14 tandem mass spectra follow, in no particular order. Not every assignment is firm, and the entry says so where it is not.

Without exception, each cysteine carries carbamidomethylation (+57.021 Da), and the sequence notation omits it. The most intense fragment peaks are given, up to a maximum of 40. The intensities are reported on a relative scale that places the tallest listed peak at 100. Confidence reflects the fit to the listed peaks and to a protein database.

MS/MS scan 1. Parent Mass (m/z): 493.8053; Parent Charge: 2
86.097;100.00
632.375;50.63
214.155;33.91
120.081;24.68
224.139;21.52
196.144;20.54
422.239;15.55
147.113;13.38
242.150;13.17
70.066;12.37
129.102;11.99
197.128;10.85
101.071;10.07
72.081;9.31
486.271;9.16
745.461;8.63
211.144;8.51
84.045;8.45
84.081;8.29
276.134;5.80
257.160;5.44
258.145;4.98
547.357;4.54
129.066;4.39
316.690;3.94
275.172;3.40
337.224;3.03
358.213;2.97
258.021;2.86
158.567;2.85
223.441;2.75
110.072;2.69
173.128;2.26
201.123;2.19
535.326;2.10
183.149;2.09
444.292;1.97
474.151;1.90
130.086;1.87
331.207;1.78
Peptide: QIIPLFQK (prob. 99%)
Marked peaks:
86.097;100.00 <imm(L/I)>
632.375;50.63 <y5>
214.155;33.91 <a2>
120.081;24.68 <imm(F)>
224.139;21.52 <b2-H2O>
196.144;20.54 <unassigned>
422.239;15.55 <y3>
147.113;13.38 <y1>
242.150;13.17 <b2>
70.066;12.37 <imm(P)>
129.102;11.99 <y1-H2O>
197.128;10.85 <unassigned>
101.071;10.07 <a1>
72.081;9.31 <unassigned>
486.271;9.16 <PLFQ internal>
745.461;8.63 <y6>
211.144;8.51 <IP internal>
84.045;8.45 <imm(Q-NH3)>
84.081;8.29 <imm(K-NH3)>
276.134;5.80 <FQ internal>
257.160;5.44 <y2-H2O>
258.145;4.98 <y2-NH3>
547.357;4.54 <b5-H2O>
129.066;4.39 <unassigned>
316.690;3.94 <y5^2>
275.172;3.40 <y2>
337.224;3.03 <b3-H2O>
358.213;2.97 <PLF internal>
258.021;2.86 <unassigned>
158.567;2.85 <unassigned>
223.441;2.75 <unassigned>
110.072;2.69 <unassigned>
173.128;2.26 <unassigned>
201.123;2.19 <unassigned>
535.326;2.10 <y4>
183.149;2.09 <IP-CO internal>
444.292;1.97 <unassigned>
474.151;1.90 <unassigned>
130.086;1.87 <y1-NH3>
331.207;1.78 <unassigned>

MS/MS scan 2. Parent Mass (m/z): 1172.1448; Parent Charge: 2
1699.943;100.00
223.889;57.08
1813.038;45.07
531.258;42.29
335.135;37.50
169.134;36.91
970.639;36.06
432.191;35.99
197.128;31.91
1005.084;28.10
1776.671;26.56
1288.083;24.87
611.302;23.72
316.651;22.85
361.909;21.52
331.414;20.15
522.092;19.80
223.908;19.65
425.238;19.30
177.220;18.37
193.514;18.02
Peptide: GYNPVIDADLSEVGKAVELILK (prob. 60%)
Marked peaks:
1699.943;100.00 <y16>
223.889;57.08 <unassigned>
1813.038;45.07 <y17>
531.258;42.29 <b5>
335.135;37.50 <b3>
169.134;36.91 <PV-CO internal>
970.639;36.06 <y9>
432.191;35.99 <b4>
197.128;31.91 <PV internal>
1005.084;28.10 <y19^2>
1776.671;26.56 <unassigned>
1288.083;24.87 <unassigned>
611.302;23.72 <PVIDAD internal>
316.651;22.85 <unassigned>
361.909;21.52 <unassigned>
331.414;20.15 <unassigned>
522.092;19.80 <unassigned>
223.908;19.65 <unassigned>
425.238;19.30 <PVID internal>
177.220;18.37 <unassigned>
193.514;18.02 <unassigned>

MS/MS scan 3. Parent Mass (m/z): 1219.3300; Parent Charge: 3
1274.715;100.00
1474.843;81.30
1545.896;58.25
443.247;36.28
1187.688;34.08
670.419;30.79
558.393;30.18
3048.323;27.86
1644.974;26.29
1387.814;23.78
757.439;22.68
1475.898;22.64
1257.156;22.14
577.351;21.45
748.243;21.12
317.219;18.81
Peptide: ITDLKVSLANNGDQQLSDVVASISSTAEQIKILGK (prob. 90%)
Marked peaks:
1274.715;100.00 <y12>
1474.843;81.30 <y14>
1545.896;58.25 <y15>
443.247;36.28 <b4>
1187.688;34.08 <y11>
670.419;30.79 <b6>
558.393;30.18 <y5>
3048.323;27.86 <unassigned>
1644.974;26.29 <y16>
1387.814;23.78 <y13>
757.439;22.68 <b7>
1475.898;22.64 <unassigned>
1257.156;22.14 <unassigned>
577.351;21.45 <unassigned>
748.243;21.12 <unassigned>
317.219;18.81 <y3>

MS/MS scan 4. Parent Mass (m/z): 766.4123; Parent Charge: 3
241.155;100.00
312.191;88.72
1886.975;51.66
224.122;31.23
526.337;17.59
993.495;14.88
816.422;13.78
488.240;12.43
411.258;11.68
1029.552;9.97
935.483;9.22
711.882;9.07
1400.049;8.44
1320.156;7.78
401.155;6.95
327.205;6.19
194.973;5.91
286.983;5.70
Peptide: [Acetyl]-VVAVQQAHAYADVLSMAGLRR (prob. 60%)
Marked peaks:
241.155;100.00 <b2>
312.191;88.72 <b3>
1886.975;51.66 <y17>
224.122;31.23 <unassigned>
526.337;17.59 <unassigned>
993.495;14.88 <unassigned>
816.422;13.78 <unassigned>
488.240;12.43 <unassigned>
411.258;11.68 <b4>
1029.552;9.97 <unassigned>
935.483;9.22 <y17-NH3^2>
711.882;9.07 <y13^2>
1400.049;8.44 <unassigned>
1320.156;7.78 <unassigned>
401.155;6.95 <unassigned>
327.205;6.19 <unassigned>
194.973;5.91 <unassigned>
286.983;5.70 <unassigned>

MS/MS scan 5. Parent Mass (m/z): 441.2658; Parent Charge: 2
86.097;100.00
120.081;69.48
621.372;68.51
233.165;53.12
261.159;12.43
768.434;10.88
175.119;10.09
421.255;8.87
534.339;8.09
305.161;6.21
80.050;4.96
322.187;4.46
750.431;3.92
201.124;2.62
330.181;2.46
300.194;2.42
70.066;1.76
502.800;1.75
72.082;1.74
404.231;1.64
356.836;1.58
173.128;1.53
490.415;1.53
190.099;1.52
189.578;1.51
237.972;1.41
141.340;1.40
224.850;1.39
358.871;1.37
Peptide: LFSLVFR (prob. 99%)
Marked peaks:
86.097;100.00 <imm(L/I)>
120.081;69.48 <imm(F)>
621.372;68.51 <y5>
233.165;53.12 <a2>
261.159;12.43 <b2>
768.434;10.88 <y6>
175.119;10.09 <y1>
421.255;8.87 <y3>
534.339;8.09 <y4>
305.161;6.21 <y2-NH3>
80.050;4.96 <unassigned>
322.187;4.46 <y2>
750.431;3.92 <y6-H2O>
201.124;2.62 <SL internal>
330.181;2.46 <b3-H2O>
300.194;2.42 <SLV internal>
70.066;1.76 <unassigned>
502.800;1.75 <unassigned>
72.082;1.74 <imm(V)>
404.231;1.64 <y3-NH3>
356.836;1.58 <unassigned>
173.128;1.53 <SL-CO internal>
490.415;1.53 <unassigned>
190.099;1.52 <unassigned>
189.578;1.51 <unassigned>
237.972;1.41 <unassigned>
141.340;1.40 <unassigned>
224.850;1.39 <unassigned>
358.871;1.37 <unassigned>

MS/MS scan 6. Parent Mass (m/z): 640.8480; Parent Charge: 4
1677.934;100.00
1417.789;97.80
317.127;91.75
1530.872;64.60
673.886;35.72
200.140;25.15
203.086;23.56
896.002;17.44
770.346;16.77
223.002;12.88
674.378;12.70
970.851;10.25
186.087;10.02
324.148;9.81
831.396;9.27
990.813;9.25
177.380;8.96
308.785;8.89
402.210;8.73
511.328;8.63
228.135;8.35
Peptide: MANLGGPELFLAGIGRLDADRFVK (prob. 90%)
Marked peaks:
1677.934;100.00 <y15>
1417.789;97.80 <y13>
317.127;91.75 <b3>
1530.872;64.60 <y14>
673.886;35.72 <y12^2>
200.140;25.15 <NL-CO internal>
203.086;23.56 <b2>
896.002;17.44 <y16^2>
770.346;16.77 <b8>
223.002;12.88 <unassigned>
674.378;12.70 <unassigned>
970.851;10.25 <unassigned>
186.087;10.02 <AN internal>
324.148;9.81 <unassigned>
831.396;9.27 <unassigned>
990.813;9.25 <unassigned>
177.380;8.96 <unassigned>
308.785;8.89 <unassigned>
402.210;8.73 <unassigned>
511.328;8.63 <unassigned>
228.135;8.35 <NL internal>

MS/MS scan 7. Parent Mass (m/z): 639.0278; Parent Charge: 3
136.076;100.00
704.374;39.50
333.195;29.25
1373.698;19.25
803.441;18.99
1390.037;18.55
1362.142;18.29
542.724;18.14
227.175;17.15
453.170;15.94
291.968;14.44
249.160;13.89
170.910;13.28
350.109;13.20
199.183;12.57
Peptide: LLAPAQLLYEVGNSIWK (prob. 90%)
Marked peaks:
136.076;100.00 <imm(Y)>
704.374;39.50 <y6>
333.195;29.25 <y2>
1373.698;19.25 <unassigned>
803.441;18.99 <y7>
1390.037;18.55 <unassigned>
1362.142;18.29 <unassigned>
542.724;18.14 <unassigned>
227.175;17.15 <b2>
453.170;15.94 <unassigned>
291.968;14.44 <unassigned>
249.160;13.89 <unassigned>
170.910;13.28 <unassigned>
350.109;13.20 <unassigned>
199.183;12.57 <a2>

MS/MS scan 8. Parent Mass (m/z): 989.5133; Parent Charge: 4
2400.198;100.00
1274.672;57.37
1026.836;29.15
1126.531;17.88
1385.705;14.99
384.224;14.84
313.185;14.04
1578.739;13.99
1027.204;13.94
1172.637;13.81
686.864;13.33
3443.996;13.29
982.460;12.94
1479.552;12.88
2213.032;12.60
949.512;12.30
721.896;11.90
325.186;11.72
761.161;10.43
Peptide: AQLAVQKFADALDAIPLNLAENAGMDPIDTMTELRAK (prob. 60%)
Marked peaks:
2400.198;100.00 <y22>
1274.672;57.37 <y11>
1026.836;29.15 <unassigned>
1126.531;17.88 <unassigned>
1385.705;14.99 <unassigned>
384.224;14.84 <b4>
313.185;14.04 <b3>
1578.739;13.99 <unassigned>
1027.204;13.94 <unassigned>
1172.637;13.81 <unassigned>
686.864;13.33 <unassigned>
3443.996;13.29 <unassigned>
982.460;12.94 <unassigned>
1479.552;12.88 <unassigned>
2213.032;12.60 <unassigned>
949.512;12.30 <y8>
721.896;11.90 <b14^2>
325.186;11.72 <PLN internal>
761.161;10.43 <unassigned>

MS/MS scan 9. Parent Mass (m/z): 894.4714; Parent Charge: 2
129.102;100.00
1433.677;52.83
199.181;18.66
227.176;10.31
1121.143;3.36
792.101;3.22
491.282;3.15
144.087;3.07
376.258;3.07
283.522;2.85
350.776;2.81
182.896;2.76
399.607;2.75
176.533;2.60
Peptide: IIKPVCGEWVDDKTK (prob. 90%)
Marked peaks:
129.102;100.00 <y1-H2O>
1433.677;52.83 <y12>
199.181;18.66 <a2>
227.176;10.31 <b2>
1121.143;3.36 <unassigned>
792.101;3.22 <unassigned>
491.282;3.15 <y4>
144.087;3.07 <unassigned>
376.258;3.07 <y3>
283.522;2.85 <unassigned>
350.776;2.81 <unassigned>
182.896;2.76 <unassigned>
399.607;2.75 <unassigned>
176.533;2.60 <unassigned>

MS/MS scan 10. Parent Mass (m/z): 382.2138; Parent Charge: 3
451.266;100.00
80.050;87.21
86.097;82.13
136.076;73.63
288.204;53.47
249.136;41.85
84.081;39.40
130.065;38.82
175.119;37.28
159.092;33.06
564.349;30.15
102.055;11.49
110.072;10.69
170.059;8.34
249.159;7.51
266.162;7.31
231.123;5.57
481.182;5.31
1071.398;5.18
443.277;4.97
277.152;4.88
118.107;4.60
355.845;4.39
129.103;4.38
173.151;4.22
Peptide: KHWELYIR (prob. 99%)
Marked peaks:
451.266;100.00 <y3>
80.050;87.21 <unassigned>
86.097;82.13 <imm(L/I)>
136.076;73.63 <imm(Y)>
288.204;53.47 <y2>
249.136;41.85 <b2-NH3>
84.081;39.40 <imm(K-NH3)>
130.065;38.82 <unassigned>
175.119;37.28 <y1>
159.092;33.06 <imm(W)>
564.349;30.15 <y4>
102.055;11.49 <imm(E)>
110.072;10.69 <imm(H)>
170.059;8.34 <unassigned>
249.159;7.51 <unassigned>
266.162;7.31 <b2>
231.123;5.57 <unassigned>
481.182;5.31 <unassigned>
1071.398;5.18 <unassigned>
443.277;4.97 <unassigned>
277.152;4.88 <unassigned>
118.107;4.60 <unassigned>
355.845;4.39 <unassigned>
129.103;4.38 <unassigned>
173.151;4.22 <unassigned>

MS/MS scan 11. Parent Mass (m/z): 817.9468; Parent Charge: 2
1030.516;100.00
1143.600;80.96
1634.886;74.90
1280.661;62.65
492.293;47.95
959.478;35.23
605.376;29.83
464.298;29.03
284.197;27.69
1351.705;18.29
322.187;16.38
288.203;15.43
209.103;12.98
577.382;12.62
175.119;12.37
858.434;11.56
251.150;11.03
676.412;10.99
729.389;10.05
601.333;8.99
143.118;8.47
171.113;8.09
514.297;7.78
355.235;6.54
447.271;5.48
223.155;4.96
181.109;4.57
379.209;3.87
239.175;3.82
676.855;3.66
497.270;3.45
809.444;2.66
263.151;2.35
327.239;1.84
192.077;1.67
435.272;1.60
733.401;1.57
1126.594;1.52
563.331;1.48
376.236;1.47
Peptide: GIIAHLATEQSPELR (prob. 99%)
Marked peaks:
1030.516;100.00 <y9>
1143.600;80.96 <y10>
1634.886;74.90 <p>
1280.661;62.65 <y11>
492.293;47.95 <b5>
959.478;35.23 <y8>
605.376;29.83 <b6>
464.298;29.03 <a5>
284.197;27.69 <b3>
1351.705;18.29 <y12>
322.187;16.38 <IAH internal>
288.203;15.43 <y2>
209.103;12.98 <AH internal>
577.382;12.62 <a6>
175.119;12.37 <y1>
858.434;11.56 <y7>
251.150;11.03 <HL internal>
676.412;10.99 <b7>
729.389;10.05 <y6>
601.333;8.99 <y5>
143.118;8.47 <a2>
171.113;8.09 <b2>
514.297;7.78 <y4>
355.235;6.54 <b4>
447.271;5.48 <unassigned>
223.155;4.96 <HL-CO internal>
181.109;4.57 <AH-CO internal>
379.209;3.87 <unassigned>
239.175;3.82 <unassigned>
676.855;3.66 <unassigned>
497.270;3.45 <y4-NH3>
809.444;2.66 <unassigned>
263.151;2.35 <unassigned>
327.239;1.84 <a4>
192.077;1.67 <unassigned>
435.272;1.60 <IIAH internal>
733.401;1.57 <unassigned>
1126.594;1.52 <unassigned>
563.331;1.48 <unassigned>
376.236;1.47 <unassigned>

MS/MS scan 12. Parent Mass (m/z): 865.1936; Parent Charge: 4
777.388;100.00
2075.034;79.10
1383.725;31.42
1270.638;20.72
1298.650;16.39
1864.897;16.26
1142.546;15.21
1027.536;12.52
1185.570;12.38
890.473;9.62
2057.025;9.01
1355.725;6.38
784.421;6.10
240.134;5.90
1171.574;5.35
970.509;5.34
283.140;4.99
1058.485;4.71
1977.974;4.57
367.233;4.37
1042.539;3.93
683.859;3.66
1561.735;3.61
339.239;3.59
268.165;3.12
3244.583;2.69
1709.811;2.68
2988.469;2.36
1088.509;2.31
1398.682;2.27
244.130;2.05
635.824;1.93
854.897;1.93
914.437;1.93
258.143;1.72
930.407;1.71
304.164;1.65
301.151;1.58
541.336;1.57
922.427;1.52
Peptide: VIEKANEWGDKIPIGVFYQNEHIPTFQER (prob. 99%)
Marked peaks:
777.388;100.00 <y6>
2075.034;79.10 <y17>
1383.725;31.42 <b12>
1270.638;20.72 <b11>
1298.650;16.39 <unassigned>
1864.897;16.26 <y15>
1142.546;15.21 <b10>
1027.536;12.52 <unassigned>
1185.570;12.38 <unassigned>
890.473;9.62 <y7>
2057.025;9.01 <y17-H2O>
1355.725;6.38 <a12>
784.421;6.10 <b7>
240.134;5.90 <EK-H2O internal>
1171.574;5.35 <unassigned>
970.509;5.34 <b8>
283.140;4.99 <unassigned>
1058.485;4.71 <unassigned>
1977.974;4.57 <y16>
367.233;4.37 <PIGV internal>
1042.539;3.93 <unassigned>
683.859;3.66 <b12-NH3^2>
1561.735;3.61 <y12>
339.239;3.59 <KIP internal>
268.165;3.12 <PIG internal>
3244.583;2.69 <unassigned>
1709.811;2.68 <unassigned>
2988.469;2.36 <y25>
1088.509;2.31 <unassigned>
1398.682;2.27 <y11>
244.130;2.05 <DK internal>
635.824;1.93 <b11^2>
854.897;1.93 <y13^2>
914.437;1.93 <unassigned>
258.143;1.72 <EK internal>
930.407;1.71 <unassigned>
304.164;1.65 <y2>
301.151;1.58 <GDK internal>
541.336;1.57 <b5>
922.427;1.52 <unassigned>

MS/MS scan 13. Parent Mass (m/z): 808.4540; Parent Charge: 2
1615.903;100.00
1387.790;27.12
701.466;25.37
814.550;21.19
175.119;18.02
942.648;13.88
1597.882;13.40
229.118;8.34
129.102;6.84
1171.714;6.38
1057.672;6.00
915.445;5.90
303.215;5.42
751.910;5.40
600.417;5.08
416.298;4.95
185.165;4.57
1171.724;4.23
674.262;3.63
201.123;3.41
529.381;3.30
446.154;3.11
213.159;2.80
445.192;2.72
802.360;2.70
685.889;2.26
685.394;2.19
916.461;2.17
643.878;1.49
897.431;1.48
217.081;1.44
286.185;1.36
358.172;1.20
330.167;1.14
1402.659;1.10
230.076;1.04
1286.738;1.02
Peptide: LDTDNDKITALIKR (prob. 99%)
Marked peaks:
1615.903;100.00 <p>
1387.790;27.12 <y12>
701.466;25.37 <y6>
814.550;21.19 <y7>
175.119;18.02 <y1>
942.648;13.88 <y8>
1597.882;13.40 <unassigned>
229.118;8.34 <b2>
129.102;6.84 <unassigned>
1171.714;6.38 <y10>
1057.672;6.00 <y9>
915.445;5.90 <b8>
303.215;5.42 <y2>
751.910;5.40 <y13^2>
600.417;5.08 <y5>
416.298;4.95 <y3>
185.165;4.57 <unassigned>
1171.724;4.23 <unassigned>
674.262;3.63 <b6>
201.123;3.41 <a2>
529.381;3.30 <y4>
446.154;3.11 <DTDN internal>
213.159;2.80 <unassigned>
445.192;2.72 <b4>
802.360;2.70 <b7>
685.889;2.26 <y12-NH3^2>
685.394;2.19 <y12-H2O^2>
916.461;2.17 <unassigned>
643.878;1.49 <y11^2>
897.431;1.48 <b8-H2O>
217.081;1.44 <DT internal>
286.185;1.36 <y2-NH3>
358.172;1.20 <NDK internal>
330.167;1.14 <b3>
1402.659;1.10 <unassigned>
230.076;1.04 <DN internal>
1286.738;1.02 <y11>

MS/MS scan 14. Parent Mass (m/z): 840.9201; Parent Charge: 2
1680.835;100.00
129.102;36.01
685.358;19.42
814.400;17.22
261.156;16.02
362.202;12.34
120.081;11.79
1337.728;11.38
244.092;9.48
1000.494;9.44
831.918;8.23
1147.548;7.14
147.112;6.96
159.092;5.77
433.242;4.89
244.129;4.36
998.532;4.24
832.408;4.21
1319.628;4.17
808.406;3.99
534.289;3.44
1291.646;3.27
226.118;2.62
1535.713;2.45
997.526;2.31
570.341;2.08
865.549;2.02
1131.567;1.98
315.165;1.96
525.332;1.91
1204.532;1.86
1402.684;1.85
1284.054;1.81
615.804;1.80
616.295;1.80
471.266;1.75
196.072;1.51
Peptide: RQSVVDEWFTATNK (prob. 99%)
Marked peaks:
1680.835;100.00 <p>
129.102;36.01 <y1-H2O>
685.358;19.42 <b6>
814.400;17.22 <b7>
261.156;16.02 <y2>
362.202;12.34 <y3>
120.081;11.79 <imm(F)>
1337.728;11.38 <unassigned>
244.092;9.48 <unassigned>
1000.494;9.44 <b8>
831.918;8.23 <p-H2O^2>
1147.548;7.14 <b9>
147.112;6.96 <y1>
159.092;5.77 <imm(W)>
433.242;4.89 <y4>
244.129;4.36 <y2-NH3>
998.532;4.24 <unassigned>
832.408;4.21 <p-NH3^2>
1319.628;4.17 <b11>
808.406;3.99 <unassigned>
534.289;3.44 <y5>
1291.646;3.27 <y11-H2O>
226.118;2.62 <unassigned>
1535.713;2.45 <unassigned>
997.526;2.31 <unassigned>
570.341;2.08 <b5>
865.549;2.02 <unassigned>
1131.567;1.98 <unassigned>
315.165;1.96 <QSV internal>
525.332;1.91 <unassigned>
1204.532;1.86 <unassigned>
1402.684;1.85 <b12-H2O>
1284.054;1.81 <unassigned>
615.804;1.80 <b10-H2O^2>
616.295;1.80 <b10-NH3^2>
471.266;1.75 <b4>
196.072;1.51 <unassigned>

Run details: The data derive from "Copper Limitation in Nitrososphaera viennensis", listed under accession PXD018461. The sample was taken from Nitrososphaera viennensis EN76. Biomass filtered, bead-beating lysis, TRIzol protein extraction, methanol/acetone wash, in-solution Lys-C/trypsin digestion, desalting; 0.5 µg peptides on EASY-Spray C18, label-free DDA HCD on Q Exactive Plus. The digesting enzyme was trypsin. Run on Q Exactive Plus. Peaks come from MaxQuant's processed lists, in which most multiply charged fragments are given as 1+.